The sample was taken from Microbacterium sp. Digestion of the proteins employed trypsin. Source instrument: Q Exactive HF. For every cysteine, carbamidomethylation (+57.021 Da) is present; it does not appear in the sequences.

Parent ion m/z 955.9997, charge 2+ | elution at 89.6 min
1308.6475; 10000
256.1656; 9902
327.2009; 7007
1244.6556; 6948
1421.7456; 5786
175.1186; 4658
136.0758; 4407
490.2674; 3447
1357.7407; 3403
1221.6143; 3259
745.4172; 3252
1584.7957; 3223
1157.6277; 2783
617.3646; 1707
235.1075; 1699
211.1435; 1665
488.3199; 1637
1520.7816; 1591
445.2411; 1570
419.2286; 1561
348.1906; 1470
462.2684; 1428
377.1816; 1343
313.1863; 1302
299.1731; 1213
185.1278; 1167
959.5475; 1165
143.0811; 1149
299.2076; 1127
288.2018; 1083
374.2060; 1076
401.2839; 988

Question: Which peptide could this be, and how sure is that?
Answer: AALAYLSDM(+15.99)TIQESILR (0.99)

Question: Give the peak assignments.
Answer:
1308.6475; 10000 y11
256.1656; 9902 b3
327.2009; 7007 b4
1244.6556; 6948 y11-CH4SO
1421.7456; 5786 y12
175.1186; 4658 y1
136.0758; 4407 immonium Y
490.2674; 3447 b5
1357.7407; 3403 y12-CH4SO
1221.6143; 3259 y10
745.4172; 3252 y6
1584.7957; 3223 y13
1157.6277; 2783 n/a
617.3646; 1707 y5
235.1075; 1699 int. AY
211.1435; 1665 n/a
488.3199; 1637 y4
1520.7816; 1591 n/a
445.2411; 1570 n/a
419.2286; 1561 int. ALAY
348.1906; 1470 int. LAY
462.2684; 1428 a5
377.1816; 1343 n/a
313.1863; 1302 n/a
299.1731; 1213 n/a
185.1278; 1167 int. AL
959.5475; 1165 y8
143.0811; 1149 b2
299.2076; 1127 a4
288.2018; 1083 y2
374.2060; 1076 n/a
401.2839; 988 y3

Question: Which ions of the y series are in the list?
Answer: y1, y2, y3, y4, y5, y6, y8, y10, y11, y12 and y13.